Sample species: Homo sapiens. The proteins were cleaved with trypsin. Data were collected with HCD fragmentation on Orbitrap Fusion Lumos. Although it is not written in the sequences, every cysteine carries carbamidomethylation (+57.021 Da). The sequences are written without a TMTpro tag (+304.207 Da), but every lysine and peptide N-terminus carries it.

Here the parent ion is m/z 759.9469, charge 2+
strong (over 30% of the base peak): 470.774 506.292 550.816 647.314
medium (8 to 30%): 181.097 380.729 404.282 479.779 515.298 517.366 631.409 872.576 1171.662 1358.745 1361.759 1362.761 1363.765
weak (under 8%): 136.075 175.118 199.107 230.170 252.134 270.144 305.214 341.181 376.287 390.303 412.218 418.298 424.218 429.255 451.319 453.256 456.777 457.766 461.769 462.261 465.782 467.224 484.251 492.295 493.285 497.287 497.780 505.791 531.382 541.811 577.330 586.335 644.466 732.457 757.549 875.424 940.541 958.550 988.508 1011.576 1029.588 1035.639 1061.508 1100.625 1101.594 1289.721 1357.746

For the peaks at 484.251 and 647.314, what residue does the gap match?
They sit 163.063 apart, and that matches tyrosine (Y) (residue mass 163.063).

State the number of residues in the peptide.
The peptide is 10 residues long.

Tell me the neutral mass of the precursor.
The neutral mass is 1517.879 Da, from (m/z − 1.00728) × 2.

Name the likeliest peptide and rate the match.
LLLLDYPPDR, probability 99%

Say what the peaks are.
mz,ion
647.314,y(5)
872.576,b(5)
175.118,y(1)
418.298,b(1)
467.224,y(4)-NH3
531.382,b(2)
484.251,y(4)
644.466,b(3)
136.075,Y immonium
1035.639,b(6)
1101.594,y(9)
305.214,cleaved tag
988.508,y(8)
390.303,a(1)
757.549,b(4)
875.424,y(7)

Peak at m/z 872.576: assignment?
The peak at m/z 872.576 is the ion b(5), which here means the first 5 residues (LLLLD), charge 1+.

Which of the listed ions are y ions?
y1, y4, y5, y7, y8 and y9.

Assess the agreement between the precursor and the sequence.
The expected m/z is 759.9462, making the error +0.9 ppm.

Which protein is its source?
Multifunctional procollagen lysine hydroxylase and glycosyltransferase LH3 (PLOD3, O60568), residues 318 to 327.